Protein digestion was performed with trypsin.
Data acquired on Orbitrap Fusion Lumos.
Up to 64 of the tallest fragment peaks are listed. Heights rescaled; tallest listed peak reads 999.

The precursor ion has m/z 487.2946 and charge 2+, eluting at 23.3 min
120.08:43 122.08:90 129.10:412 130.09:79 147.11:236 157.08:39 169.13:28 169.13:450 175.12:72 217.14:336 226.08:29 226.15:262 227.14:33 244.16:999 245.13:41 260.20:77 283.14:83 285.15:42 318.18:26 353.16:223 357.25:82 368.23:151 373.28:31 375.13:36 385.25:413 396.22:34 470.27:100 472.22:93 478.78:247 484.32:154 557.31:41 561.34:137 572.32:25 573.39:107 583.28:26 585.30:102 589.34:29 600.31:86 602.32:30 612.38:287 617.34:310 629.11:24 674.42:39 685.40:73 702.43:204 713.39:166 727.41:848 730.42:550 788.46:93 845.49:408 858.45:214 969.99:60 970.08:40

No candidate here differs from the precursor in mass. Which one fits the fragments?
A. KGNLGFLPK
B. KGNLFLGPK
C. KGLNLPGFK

(A)
A count of matched b and y ions gives 10 for A, 7 for B and 4 for C.

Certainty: 99%
Peak labels: 120.08 = immonium F, 129.10 = y1-H2O, 130.09 = y1-NH3, 147.11 = y1, 226.15 = y2-H2O, 227.14 = y2-NH3, 244.16 = y2, 283.14 = b3-NH3, 285.15 = internal GNL, 318.18 = internal LGF, 357.25 = y3, 396.22 = b4-NH3, 470.27 = b5, 478.78 = prec-NH3++, 561.34 = y5, 589.34 = a6, 600.31 = b6-NH3, 617.34 = b6, 674.42 = y6, 702.43 = a7, 713.39 = b7-NH3, 730.42 = b7, 788.46 = y7, 845.49 = y8